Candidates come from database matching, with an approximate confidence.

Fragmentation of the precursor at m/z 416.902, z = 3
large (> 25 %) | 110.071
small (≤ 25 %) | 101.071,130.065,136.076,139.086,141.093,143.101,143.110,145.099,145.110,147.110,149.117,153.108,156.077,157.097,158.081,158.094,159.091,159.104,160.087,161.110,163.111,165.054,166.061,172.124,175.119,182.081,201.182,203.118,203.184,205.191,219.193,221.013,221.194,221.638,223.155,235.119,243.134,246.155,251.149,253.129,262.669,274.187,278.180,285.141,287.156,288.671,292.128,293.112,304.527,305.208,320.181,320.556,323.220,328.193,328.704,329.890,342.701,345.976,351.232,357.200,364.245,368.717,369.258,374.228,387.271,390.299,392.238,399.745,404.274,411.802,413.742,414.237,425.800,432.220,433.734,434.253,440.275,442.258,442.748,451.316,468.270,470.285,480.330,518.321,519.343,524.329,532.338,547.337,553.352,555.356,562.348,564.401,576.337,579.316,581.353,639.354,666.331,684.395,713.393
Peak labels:
182.081,y1 +Y
576.337,b2 +[+304.2054]-RD
288.671,b2^2+
713.393,b3 +H
357.200,b3^2+
413.742,b4^2+ +L
470.285,b5^2+ +I
292.128,y2-H2O
293.112,y2-NH3
101.071,imm Q
110.071,imm H
136.076,imm Y
305.208,tag ion
Top hit: [+304.2054]-RDHLIQY
Certainty: unlikely
Next best: none

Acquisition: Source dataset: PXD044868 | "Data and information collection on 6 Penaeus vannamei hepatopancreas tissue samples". The sample was obtained from Penaeus vannamei. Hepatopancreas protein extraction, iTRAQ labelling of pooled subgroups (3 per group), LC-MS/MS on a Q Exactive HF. The sample: material: hepatopancreas; treatment: white spot syndrome virus infection; time: 12 h post infection. Protein cleavage by trypsin. What were the spectra measured on? Q Exactive HF.